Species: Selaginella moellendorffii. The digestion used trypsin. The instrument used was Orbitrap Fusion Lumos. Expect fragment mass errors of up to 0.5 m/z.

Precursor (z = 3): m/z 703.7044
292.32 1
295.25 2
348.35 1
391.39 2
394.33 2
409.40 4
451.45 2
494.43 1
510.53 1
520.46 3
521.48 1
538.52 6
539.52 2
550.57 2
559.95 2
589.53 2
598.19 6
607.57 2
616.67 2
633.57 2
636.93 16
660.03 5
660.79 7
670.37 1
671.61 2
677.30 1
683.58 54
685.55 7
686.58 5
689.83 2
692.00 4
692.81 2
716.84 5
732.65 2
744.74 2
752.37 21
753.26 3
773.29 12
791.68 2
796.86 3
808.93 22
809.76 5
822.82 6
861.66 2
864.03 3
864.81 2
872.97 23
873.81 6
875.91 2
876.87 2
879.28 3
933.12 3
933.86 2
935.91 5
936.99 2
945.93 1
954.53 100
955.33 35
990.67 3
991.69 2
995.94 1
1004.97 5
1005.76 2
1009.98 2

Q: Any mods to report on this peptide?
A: No modifications to list.

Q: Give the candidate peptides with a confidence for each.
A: TTYQIALSIKEEVEDLEK - high

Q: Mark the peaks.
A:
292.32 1 unassigned
295.25 2 unassigned
348.35 1 unassigned
391.39 2 unassigned
394.33 2 unassigned
409.40 4 unassigned
451.45 2 unassigned
494.43 1 unassigned
510.53 1 unassigned
520.46 3 unassigned
521.48 1 unassigned
538.52 6 unassigned
539.52 2 unassigned
550.57 2 unassigned
559.95 2 unassigned
589.53 2 unassigned
598.19 6 unassigned
607.57 2 unassigned
616.67 2 unassigned
633.57 2 unassigned
636.93 16 unassigned
660.03 5 y11^2
660.79 7 unassigned
670.37 1 unassigned
671.61 2 unassigned
677.30 1 unassigned
683.58 54 unassigned
685.55 7 unassigned
686.58 5 unassigned
689.83 2 unassigned
692.00 4 unassigned
692.81 2 unassigned
716.84 5 unassigned
732.65 2 unassigned
744.74 2 unassigned
752.37 21 y13^2
753.26 3 unassigned
773.29 12 b7-18
791.68 2 unassigned
796.86 3 unassigned
808.93 22 y14^2
809.76 5 unassigned
822.82 6 unassigned
861.66 2 unassigned
864.03 3 unassigned
864.81 2 unassigned
872.97 23 unassigned
873.81 6 unassigned
875.91 2 unassigned
876.87 2 unassigned
879.28 3 unassigned
933.12 3 unassigned
933.86 2 unassigned
935.91 5 unassigned
936.99 2 unassigned
945.93 1 unassigned
954.53 100 unassigned
955.33 35 unassigned
990.67 3 unassigned
991.69 2 unassigned
995.94 1 unassigned
1004.97 5 unassigned
1005.76 2 unassigned
1009.98 2 unassigned

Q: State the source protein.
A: 5-methyltetrahydropteroyltriglutamate--homocysteine S-methyltransferase (SELMODRAFT_171028, D8RFL9), residues 580 to 597; it is shared, with other genes numbering 1.

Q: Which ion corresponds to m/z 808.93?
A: m/z 808.93, ion y14^2, the last 14 residues (IALSIKEEVEDLEK), charge 2+.